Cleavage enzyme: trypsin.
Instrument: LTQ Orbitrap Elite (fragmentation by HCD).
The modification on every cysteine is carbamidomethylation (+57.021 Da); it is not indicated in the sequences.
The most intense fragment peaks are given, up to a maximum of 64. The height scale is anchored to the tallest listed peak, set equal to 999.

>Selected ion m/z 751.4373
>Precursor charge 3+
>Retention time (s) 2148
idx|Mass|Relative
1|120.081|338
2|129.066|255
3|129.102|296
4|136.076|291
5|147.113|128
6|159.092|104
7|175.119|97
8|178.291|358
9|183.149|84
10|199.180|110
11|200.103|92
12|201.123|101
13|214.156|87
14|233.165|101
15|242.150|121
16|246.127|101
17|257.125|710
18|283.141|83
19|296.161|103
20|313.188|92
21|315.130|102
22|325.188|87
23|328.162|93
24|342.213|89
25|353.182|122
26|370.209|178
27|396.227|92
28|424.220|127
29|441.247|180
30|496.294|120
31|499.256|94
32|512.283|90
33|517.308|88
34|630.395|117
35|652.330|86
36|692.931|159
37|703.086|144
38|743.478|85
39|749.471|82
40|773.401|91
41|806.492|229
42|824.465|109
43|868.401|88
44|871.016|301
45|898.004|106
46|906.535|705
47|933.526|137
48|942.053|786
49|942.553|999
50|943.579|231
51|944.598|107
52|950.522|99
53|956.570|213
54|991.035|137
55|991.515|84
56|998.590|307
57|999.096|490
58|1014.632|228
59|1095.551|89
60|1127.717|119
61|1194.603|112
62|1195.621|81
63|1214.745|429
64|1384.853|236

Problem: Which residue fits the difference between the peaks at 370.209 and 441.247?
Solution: Here the gap is 71.038, a match for alanine (A) with its residue mass of 71.037.

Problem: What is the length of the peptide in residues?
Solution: 23 residues in total.

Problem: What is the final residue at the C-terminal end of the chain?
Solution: Lysine (K)

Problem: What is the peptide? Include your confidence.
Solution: GAQLAAENLGISLASLLLNKGAK
Estimated confidence: 99%

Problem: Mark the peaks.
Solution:
* 942.55 = y_19 2+ isotope
* 942.05 = y_19 2+
* 257.13 = b_3
* 906.54 = y_18 2+
* 999.10 = y_20 2+ isotope
* 1214.75 = y_12
* 998.59 = y_20 2+
* 871.02 = y_17 2+
* 129.10 = y_1-H2O
* 129.07 = b_2
* 1384.85 = y_14
* 806.49 = y_16 2+
* 1014.63 = y_10
* 441.25 = b_5
* 370.21 = b_4
* 692.93 = y_14 2+
* 147.11 = y_1
* 424.22 = b_5-NH3
* 353.18 = b_4-NH3
* 242.15 = internal QL
* 1127.72 = y_11
* 630.40 = y_6
* 315.13 = internal AEN
* 201.12 = y_2-NH3
* 200.10 = internal AQ
* 313.19 = internal AQL
* 512.28 = b_6
* 342.21 = a_4
* 517.31 = y_5
* 214.16 = internal QL-CO
* 743.48 = y_7
* 749.47 = y_15 2+